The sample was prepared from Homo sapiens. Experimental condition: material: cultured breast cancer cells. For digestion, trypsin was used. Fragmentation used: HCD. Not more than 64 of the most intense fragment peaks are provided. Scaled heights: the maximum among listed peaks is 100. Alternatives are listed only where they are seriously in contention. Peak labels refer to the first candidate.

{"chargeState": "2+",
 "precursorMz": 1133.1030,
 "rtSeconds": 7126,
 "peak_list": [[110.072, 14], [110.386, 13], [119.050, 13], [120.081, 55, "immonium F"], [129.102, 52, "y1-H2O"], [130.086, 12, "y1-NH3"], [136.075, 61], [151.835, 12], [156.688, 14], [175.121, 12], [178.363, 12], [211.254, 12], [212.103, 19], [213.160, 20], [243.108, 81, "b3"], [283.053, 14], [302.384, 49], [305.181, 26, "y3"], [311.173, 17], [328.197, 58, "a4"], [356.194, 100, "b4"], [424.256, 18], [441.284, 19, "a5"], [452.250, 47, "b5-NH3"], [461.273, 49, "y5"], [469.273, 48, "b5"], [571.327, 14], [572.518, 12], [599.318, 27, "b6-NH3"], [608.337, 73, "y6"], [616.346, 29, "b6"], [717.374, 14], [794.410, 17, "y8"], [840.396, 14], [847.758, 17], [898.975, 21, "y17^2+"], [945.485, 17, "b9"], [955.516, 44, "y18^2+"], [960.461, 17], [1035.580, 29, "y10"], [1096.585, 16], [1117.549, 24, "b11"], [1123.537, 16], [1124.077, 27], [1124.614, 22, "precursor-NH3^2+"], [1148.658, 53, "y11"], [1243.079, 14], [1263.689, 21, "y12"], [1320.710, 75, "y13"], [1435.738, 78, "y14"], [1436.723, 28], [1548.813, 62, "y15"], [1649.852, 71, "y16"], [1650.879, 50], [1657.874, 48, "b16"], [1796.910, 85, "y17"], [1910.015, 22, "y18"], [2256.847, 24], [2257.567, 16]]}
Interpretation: AGNILFTLDGDIKLADFGVSAK (prob. 0.90)
Modifications: none
Calculated mass: 2264.2052 Da
Mass error: -6.1 ppm
Matched intensity: 70%
Backbone bonds with an ion: 14 of 21
Organism: Homo sapiens
Observed mass: 2264.191 Da
Order not shown by the fragments: A1-N3, K13-L14, A15-D16, G18-V19, S20-K22